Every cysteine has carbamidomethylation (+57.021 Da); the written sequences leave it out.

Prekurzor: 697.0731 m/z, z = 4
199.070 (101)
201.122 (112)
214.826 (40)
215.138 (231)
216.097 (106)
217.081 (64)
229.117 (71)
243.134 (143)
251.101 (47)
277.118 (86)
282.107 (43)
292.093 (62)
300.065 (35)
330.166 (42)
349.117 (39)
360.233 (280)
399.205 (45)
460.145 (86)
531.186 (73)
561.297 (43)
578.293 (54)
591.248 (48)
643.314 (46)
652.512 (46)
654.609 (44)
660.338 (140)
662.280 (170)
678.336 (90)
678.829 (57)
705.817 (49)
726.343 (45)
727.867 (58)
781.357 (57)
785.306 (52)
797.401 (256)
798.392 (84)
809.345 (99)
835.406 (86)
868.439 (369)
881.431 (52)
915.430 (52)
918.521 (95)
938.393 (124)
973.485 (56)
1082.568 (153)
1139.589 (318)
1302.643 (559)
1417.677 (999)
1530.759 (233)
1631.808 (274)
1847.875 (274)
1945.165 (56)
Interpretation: IEGAGM[Dioxidation]AFESETIDYGTIAHNADGKR, 0.85
Elemental formula: C117H181N33O44S | Theoretical neutral mass: 2784.2661 Da | Precursor error: -1.0 ppm | Explained intensity: 80% | Backbone bonds with an ion: 15 of 25 | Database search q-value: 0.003 | Source protein: DUF1573 domain-containing protein (Fjoh_1722, A5FJ62) | Precursor neutral mass: 2784.263 Da
Explained peaks: 1417.677 -> y13, 1302.643 -> y12, 868.439 -> y8, 1139.589 -> y11, 360.233 -> y3, 1631.808 -> y15, 1847.875 -> y17, 797.401 -> y7, 1530.759 -> y14, 215.138 -> a2, 662.280 -> b7, 1082.568 -> y10, 243.134 -> b2, 660.338 -> y6, 938.393 -> b9, 201.122 -> int(ID-CO), 199.070 -> int(ES-H2O), 809.345 -> b8, 277.118 -> int(FE), 229.117 -> int(ID), 217.081 -> int(ES), 292.093 -> int(AGM[Dioxidation]), 781.357 -> a8, 915.430 -> y17-H2O++, 591.248 -> b6, 643.314 -> y6-NH3, 399.205 -> y7++, 561.297 -> y11-H2O++, 330.166 -> int(TID), 349.117 -> int(GAGM[Dioxidation])

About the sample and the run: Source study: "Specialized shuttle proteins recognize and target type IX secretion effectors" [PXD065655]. Sample from Flavobacterium johnsoniae. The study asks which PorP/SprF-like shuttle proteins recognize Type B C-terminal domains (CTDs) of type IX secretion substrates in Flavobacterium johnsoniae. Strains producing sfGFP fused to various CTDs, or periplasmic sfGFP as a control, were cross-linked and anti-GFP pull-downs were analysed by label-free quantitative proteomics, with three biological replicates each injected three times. Sample conditions: strain: CJ1827 (streptomycin-resistant derivative of ATCC 17061); material: cell lysate; medium: Casitone Yeast Extract (CYE); extract: anti-GFP co-immunoprecipitation after DSSO cross-linking. Protein cleavage by trypsin. The measurements were made on Q Exactive Plus. The software merged each recognised isotope cluster into one peak at charge 1.